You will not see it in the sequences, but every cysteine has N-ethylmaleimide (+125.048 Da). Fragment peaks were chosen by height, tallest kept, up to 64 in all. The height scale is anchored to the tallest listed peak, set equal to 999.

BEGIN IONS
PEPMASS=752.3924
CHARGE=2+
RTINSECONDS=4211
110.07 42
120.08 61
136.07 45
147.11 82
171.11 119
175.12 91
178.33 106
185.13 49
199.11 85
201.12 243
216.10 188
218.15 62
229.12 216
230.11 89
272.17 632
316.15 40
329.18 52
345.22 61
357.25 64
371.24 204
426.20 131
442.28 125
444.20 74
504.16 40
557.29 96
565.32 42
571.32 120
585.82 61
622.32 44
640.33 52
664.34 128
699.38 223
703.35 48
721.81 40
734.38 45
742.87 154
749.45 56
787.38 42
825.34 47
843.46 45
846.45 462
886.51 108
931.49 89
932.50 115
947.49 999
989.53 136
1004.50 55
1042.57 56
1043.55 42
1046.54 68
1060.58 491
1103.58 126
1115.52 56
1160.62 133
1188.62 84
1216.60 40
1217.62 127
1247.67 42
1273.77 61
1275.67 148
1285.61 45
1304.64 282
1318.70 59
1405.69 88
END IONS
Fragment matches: 120.08 (immonium F); 171.11 (AV internal); 175.12 (y_1); 201.12 (a_2); 216.10 (SQ internal); 229.12 (b_2); 272.17 (y_2); 316.15 (b_3); 329.18 (LSQ internal); 371.24 (y_3); 426.20 (b_4-H2O); 442.28 (y_4); 444.20 (b_4); 557.29 (b_5); 571.32 (y_5); 585.82 (y_10-H2O(2+)); 640.33 (b_6-H2O); 699.38 (y_6); 846.45 (y_7); 947.49 (y_8); 1042.57 (y_9-H2O); 1043.55 (y_9-NH3); 1060.58 (y_9); 1115.52 (b_10-H2O); 1188.62 (y_10); 1275.67 (y_11)
Top candidate: DLSQLTFQEAVPR (0.99)
Modified residues: none | Share of listed intensity explained: 63% | Measured neutral mass: 1502.770 Da | Order not fixed by the main ion series: D1-L2

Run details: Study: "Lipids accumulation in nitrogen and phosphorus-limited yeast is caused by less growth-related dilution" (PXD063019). The study covers Yarrowia lipolytica and Rhodotorula toruloides. Experimental condition: strain: IFO0880; material: cells; method: label-free data-dependent acquisition, Orbitrap Fusion Lumos. Cleavage enzyme: trypsin. Ion dissociation was performed by HCD.